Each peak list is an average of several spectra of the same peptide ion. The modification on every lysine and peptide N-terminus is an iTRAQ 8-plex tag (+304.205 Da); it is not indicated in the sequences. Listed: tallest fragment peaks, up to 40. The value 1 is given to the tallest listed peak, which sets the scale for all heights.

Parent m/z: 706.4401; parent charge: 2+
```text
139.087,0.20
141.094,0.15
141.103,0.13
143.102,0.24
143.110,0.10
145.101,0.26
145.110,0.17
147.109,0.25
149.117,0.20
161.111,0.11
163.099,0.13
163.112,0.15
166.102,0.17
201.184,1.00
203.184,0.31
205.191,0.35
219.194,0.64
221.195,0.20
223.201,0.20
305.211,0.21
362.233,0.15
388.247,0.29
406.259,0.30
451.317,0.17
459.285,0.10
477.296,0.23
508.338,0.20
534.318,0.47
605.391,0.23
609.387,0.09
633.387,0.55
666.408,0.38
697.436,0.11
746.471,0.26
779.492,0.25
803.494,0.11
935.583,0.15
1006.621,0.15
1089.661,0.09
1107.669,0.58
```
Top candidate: TAGVIGTGK
Match confidence: near certain
Monoisotopic mass: 1410.8656 Da | Share of listed intensity explained: 39% | Backbone bonds with an ion: 8 of 8 | Source protein: D-lactate dehydrogenase (ldhA, P52643) | Residues the ladder does not order: none
Peak labels:
- cleaved tag, 305.211
- b1, 406.259
- y1, 451.317
- b2-H2O, 459.285
- b2, 477.296
- y2, 508.338
- b3, 534.318
- a4, 605.391
- y3, 609.387
- b4, 633.387
- y4, 666.408
- p-H2O²⁺, 697.436
- b5, 746.471
- y5, 779.492
- b6, 803.494
- y7, 935.583
- y8, 1006.621

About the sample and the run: The sample was sourced from Escherichia coli. How were the ions fragmented? By HCD.